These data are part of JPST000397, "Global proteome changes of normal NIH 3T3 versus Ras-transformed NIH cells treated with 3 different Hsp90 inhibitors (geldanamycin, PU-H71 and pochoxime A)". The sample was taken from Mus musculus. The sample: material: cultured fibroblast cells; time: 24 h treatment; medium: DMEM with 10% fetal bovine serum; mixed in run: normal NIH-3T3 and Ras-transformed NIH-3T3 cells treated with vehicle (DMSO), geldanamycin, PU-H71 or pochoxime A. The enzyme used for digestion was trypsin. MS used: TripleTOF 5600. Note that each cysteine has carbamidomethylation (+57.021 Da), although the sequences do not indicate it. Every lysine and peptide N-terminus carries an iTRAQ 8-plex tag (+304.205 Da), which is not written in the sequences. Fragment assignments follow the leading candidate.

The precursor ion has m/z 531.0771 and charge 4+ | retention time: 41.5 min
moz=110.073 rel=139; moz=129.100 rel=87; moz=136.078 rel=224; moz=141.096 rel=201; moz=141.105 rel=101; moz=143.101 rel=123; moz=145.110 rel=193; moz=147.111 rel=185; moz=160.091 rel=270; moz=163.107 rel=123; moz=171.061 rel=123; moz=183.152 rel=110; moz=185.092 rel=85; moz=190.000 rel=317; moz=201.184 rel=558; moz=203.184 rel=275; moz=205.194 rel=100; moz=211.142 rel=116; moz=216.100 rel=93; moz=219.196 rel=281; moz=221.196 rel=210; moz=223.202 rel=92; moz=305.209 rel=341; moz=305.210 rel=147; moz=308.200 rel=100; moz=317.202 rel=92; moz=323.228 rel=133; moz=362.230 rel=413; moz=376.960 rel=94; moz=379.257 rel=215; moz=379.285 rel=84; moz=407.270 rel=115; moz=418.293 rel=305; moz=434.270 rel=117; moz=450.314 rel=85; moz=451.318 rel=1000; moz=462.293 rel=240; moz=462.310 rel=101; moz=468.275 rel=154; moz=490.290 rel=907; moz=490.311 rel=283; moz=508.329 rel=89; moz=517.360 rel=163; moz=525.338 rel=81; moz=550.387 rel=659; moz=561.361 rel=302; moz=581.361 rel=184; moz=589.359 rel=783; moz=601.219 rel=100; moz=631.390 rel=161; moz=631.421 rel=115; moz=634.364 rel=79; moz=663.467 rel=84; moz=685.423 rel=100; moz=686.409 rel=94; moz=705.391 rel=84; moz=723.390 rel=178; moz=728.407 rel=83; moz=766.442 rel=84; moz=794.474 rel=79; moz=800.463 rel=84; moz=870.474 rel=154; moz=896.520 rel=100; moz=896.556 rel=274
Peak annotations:
y_1 451.32
y_2 550.39
y_3 663.47
b_1 362.23
b_2 490.29
b_3 589.36
b_4 686.41
b_6 896.56
b_5-NH3 766.44
a_2 462.29
a_3 561.36
intact tag 305.21
Call: GQVPPLVTTNFLVK
Est. probability: 99%
Mods: only the fixed ones; Mass error: -1.2 ppm; Matched intensity: 38%; Cleavages seen: 8 of 13; Species: Mus musculus; Neutral mass: 2120.279 Da